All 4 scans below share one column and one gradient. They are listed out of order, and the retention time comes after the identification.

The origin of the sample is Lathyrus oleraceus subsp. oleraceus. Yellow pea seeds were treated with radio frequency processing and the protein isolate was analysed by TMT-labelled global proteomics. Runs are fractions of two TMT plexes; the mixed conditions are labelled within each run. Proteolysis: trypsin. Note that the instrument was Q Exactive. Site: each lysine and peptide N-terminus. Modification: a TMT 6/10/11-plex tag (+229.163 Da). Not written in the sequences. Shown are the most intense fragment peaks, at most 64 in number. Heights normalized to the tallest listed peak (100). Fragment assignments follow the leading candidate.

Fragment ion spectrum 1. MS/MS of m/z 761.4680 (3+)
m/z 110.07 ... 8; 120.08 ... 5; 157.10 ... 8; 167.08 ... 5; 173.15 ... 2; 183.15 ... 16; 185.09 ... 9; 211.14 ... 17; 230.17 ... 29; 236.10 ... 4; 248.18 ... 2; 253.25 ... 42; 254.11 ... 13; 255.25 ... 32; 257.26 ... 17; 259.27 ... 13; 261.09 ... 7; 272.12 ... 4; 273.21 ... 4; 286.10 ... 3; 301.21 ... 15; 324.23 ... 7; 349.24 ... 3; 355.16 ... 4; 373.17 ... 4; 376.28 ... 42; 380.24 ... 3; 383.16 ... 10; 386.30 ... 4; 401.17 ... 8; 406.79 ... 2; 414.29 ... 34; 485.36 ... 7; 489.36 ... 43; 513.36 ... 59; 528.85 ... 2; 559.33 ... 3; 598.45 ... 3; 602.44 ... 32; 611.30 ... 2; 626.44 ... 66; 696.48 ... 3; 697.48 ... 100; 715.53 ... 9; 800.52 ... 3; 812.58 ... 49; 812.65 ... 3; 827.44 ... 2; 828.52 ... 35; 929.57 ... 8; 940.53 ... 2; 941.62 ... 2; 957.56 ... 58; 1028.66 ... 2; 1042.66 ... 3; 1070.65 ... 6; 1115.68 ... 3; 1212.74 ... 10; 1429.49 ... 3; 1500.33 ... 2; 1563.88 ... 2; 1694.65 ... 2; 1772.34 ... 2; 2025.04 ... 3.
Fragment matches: 157.10 [int PS-CO]; 167.08 [int PS-H2O]; 183.15 [int IP-CO]; 185.09 [int PS]; 211.14 [int IP]; 230.17 [intact tag]; 254.11 [int PSS-H2O]; 261.09 [int ME]; 272.12 [int PSS]; 273.21 [a1]; 301.21 [b1]; 324.23 [int PLL]; 376.28 [y1]; 386.30 [a2]; 401.17 [int PSSE]; 406.79 [y5^2]; 414.29 [b2]; 485.36 [a3]; 489.36 [y2]; 513.36 [b3]; 598.45 [a4]; 602.44 [y3]; 611.30 [int PSSEPL]; 626.44 [b4]; 697.48 [b5]; 715.53 [y4]; 800.52 [a6]; 812.58 [y5]; 828.52 [b6]; 929.57 [a7]; 941.62 [y6]; 957.56 [b7]; 1028.66 [y7]; 1042.66 [a8]; 1070.65 [b8]; 1115.68 [y8]; 1212.74 [y9]
Top candidate: ALVLAMEIPSSEPLLLK
Estimated probability: 99%
tR = 92.0 min

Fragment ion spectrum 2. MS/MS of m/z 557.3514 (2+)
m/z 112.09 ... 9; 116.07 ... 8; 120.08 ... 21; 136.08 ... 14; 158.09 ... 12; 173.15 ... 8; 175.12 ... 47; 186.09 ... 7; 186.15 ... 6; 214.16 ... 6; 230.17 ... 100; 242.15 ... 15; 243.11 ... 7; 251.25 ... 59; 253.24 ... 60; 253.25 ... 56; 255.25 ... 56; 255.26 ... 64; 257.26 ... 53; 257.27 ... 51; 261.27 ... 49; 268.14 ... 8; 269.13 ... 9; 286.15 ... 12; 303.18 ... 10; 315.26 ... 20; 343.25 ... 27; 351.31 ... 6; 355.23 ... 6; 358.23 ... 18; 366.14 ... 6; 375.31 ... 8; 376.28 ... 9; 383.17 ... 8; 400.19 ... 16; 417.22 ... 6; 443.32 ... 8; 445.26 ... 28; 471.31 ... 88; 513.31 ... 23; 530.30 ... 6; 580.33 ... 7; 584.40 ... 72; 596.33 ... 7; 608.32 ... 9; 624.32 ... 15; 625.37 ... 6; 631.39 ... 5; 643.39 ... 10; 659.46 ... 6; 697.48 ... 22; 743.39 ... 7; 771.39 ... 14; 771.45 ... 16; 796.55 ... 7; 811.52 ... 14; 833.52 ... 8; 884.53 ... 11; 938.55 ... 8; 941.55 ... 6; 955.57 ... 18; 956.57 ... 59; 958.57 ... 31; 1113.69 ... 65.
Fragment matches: 112.09 [immonium R-NH3]; 158.09 [y1-NH3]; 175.12 [y1]; 230.17 [intact tag]; 286.15 [y2-NH3]; 303.18 [y2]; 315.26 [a1]; 343.25 [b1]; 355.23 [int QLI]; 400.19 [y3-NH3]; 417.22 [y3]; 443.32 [a2]; 471.31 [b2]; 530.30 [y4]; 584.40 [b3]; 643.39 [y5]; 697.48 [b4]; 771.45 [y6]; 811.52 [b5]; 1113.69 [precursor]
Top candidate: LQLINQR
Estimated probability: 99%
tR = 44.2 min

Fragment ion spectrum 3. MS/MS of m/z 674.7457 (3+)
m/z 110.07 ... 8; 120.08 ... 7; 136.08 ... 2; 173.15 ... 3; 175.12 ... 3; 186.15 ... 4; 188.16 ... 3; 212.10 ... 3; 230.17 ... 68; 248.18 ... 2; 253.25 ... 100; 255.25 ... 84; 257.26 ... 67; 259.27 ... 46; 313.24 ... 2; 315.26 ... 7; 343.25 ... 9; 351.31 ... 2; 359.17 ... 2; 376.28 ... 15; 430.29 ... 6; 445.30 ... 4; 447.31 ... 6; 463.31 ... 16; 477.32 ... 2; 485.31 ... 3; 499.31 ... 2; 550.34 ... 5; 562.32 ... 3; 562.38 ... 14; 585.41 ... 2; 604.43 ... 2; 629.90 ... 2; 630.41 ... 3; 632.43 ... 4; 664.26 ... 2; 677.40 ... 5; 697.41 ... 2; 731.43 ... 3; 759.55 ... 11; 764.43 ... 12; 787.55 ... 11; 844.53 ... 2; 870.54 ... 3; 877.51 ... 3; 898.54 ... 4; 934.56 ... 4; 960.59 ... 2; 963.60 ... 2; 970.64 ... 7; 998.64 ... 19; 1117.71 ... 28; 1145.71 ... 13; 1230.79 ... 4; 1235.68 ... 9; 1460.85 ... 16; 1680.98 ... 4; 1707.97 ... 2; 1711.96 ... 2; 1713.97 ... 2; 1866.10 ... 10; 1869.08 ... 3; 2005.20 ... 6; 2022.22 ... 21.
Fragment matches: 120.08 [immonium F]; 230.17 [intact tag]; 315.26 [a1]; 343.25 [b1]; 359.17 [int PNF]; 376.28 [y1]; 430.29 [b2]; 445.30 [y2-H2O]; 463.31 [y2]; 562.38 [y3]; 629.90 [b7^2]; 677.40 [y4]; 759.55 [a3]; 764.43 [y5]; 787.55 [b3]; 877.51 [y6]; 998.64 [b5]; 1117.71 [a6]; 1145.71 [b6]; 1235.68 [y9]; 1460.85 [b9]; 2022.22 [precursor]
Top candidate: ISKPNFLSDVSK
Estimated probability: 99%
tR = 57.6 min

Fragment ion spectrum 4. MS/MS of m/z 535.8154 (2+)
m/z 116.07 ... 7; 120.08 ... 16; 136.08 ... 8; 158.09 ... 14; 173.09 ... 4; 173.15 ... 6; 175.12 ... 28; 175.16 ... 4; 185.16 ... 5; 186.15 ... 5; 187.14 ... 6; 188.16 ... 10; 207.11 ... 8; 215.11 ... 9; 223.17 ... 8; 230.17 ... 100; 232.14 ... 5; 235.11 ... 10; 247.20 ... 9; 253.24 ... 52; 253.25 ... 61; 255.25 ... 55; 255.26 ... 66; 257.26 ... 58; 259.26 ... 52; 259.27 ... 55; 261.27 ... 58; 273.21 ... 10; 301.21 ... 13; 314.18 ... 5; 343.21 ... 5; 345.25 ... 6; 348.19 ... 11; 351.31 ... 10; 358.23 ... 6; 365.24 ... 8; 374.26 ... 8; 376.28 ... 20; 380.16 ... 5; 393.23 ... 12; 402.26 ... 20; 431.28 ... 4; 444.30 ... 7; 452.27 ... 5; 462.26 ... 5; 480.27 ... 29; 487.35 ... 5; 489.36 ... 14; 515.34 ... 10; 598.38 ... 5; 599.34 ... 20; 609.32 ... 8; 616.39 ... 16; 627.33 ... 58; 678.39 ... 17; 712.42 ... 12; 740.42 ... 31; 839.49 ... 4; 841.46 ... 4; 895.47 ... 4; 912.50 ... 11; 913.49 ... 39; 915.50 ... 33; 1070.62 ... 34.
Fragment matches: 120.08 [immonium F]; 136.08 [immonium Y]; 158.09 [y1-NH3]; 175.12 [y1]; 215.11 [y2-NH3]; 230.17 [intact tag]; 232.14 [y2]; 314.18 [y3-NH3]; 348.19 [int SFL]; 365.24 [a1]; 393.23 [b1]; 444.30 [y4]; 452.27 [a2]; 462.26 [b2-H2O]; 480.27 [b2]; 599.34 [a3]; 609.32 [b3-H2O]; 627.33 [b3]; 678.39 [y6]; 712.42 [a4]; 740.42 [b4]; 839.49 [b5]; 1070.62 [precursor]
Top candidate: YSFLVGR
Estimated probability: 99%
tR = 50.5 min